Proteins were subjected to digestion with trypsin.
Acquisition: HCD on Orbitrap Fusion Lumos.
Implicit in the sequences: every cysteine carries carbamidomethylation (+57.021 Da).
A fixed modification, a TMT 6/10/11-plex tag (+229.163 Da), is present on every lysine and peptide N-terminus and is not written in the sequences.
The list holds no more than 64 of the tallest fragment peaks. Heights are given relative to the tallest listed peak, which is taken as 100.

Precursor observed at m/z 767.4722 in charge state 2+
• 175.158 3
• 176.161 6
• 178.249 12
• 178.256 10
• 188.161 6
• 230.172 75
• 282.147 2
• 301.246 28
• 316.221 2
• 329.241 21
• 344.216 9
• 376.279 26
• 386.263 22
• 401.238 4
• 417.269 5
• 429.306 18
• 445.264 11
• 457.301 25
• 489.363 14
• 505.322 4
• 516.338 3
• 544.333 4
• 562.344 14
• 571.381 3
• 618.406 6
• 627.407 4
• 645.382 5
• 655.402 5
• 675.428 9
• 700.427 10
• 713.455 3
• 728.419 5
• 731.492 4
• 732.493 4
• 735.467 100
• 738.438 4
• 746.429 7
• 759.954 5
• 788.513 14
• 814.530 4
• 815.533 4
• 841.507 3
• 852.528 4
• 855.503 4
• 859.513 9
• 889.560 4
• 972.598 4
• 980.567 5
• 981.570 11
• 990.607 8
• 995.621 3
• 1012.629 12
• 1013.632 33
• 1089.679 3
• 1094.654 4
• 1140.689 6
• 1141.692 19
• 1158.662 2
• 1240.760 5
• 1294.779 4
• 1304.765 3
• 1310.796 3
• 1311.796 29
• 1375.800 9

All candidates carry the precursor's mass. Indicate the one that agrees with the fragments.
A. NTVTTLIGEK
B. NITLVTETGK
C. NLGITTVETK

Option: A; peptide: NTVTTLIGEK. Matched b and y ions: 16 for A, 4 for B and 5 for C.

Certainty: confident, 99%
Interpreted peaks:
230.172: whole tag
316.221: a1
344.216: b1
376.279: y1
417.269: a2
445.264: b2
505.322: y2
516.338: a3
544.333: b3
562.344: y3
645.382: b4
675.428: y4
728.419: b5-H2O
746.429: b5
788.513: y5
841.507: b6-H2O
859.513: b6
889.560: y6
972.598: b7
990.607: y7
1089.679: y8
1158.662: b9
Further peaks fit a co-eluting peptide: VGAPTM(ox)LELK, charge 2, m/z 766.97; its peaks: b2 386.263, b3 457.301, y2 489.363, y3 618.406, b5 655.402, y4 731.492